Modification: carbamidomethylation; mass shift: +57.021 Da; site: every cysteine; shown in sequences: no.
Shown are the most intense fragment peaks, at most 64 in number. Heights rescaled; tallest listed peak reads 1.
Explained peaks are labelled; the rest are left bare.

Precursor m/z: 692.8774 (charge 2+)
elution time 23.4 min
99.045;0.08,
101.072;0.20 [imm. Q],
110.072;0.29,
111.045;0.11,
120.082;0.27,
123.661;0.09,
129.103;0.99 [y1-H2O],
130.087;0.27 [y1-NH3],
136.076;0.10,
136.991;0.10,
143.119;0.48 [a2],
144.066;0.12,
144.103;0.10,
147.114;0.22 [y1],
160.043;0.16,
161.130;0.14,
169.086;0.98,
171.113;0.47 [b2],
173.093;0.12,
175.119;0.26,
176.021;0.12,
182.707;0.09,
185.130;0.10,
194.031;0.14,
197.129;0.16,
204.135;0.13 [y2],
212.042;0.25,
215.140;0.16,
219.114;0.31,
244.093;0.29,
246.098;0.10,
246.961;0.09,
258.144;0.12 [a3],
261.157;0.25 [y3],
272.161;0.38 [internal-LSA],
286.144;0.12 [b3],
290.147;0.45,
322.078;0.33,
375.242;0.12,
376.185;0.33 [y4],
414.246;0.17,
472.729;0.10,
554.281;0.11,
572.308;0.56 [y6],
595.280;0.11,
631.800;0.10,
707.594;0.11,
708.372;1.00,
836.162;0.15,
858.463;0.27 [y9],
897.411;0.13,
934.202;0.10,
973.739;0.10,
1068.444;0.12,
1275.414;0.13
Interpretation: AVDQLSAKPVN(+0.98)GGK
Reliability: 0.98
Other contenders: -
PTMs: deamidation on N11
Calculated mass: 1383.7358 Da
Cleavages seen: 8 of 13
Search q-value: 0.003
Measured neutral mass: 1383.740 Da
Residues whose order the peaks leave open: A1-V2, Q4-L5, S6-K8, P9-V10

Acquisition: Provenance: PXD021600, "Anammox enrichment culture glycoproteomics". The study covers Candidatus Kuenenia stuttgartensis and Candidatus Brocadia sapporoensis. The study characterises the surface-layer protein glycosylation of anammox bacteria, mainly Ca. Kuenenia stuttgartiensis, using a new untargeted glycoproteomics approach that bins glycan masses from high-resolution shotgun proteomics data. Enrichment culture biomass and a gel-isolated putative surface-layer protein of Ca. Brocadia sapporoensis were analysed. The sample: material: enrichment culture biomass. The protein sample was treated with trypsin for digestion. MS/MS on Q Exactive, fragmentation by HCD.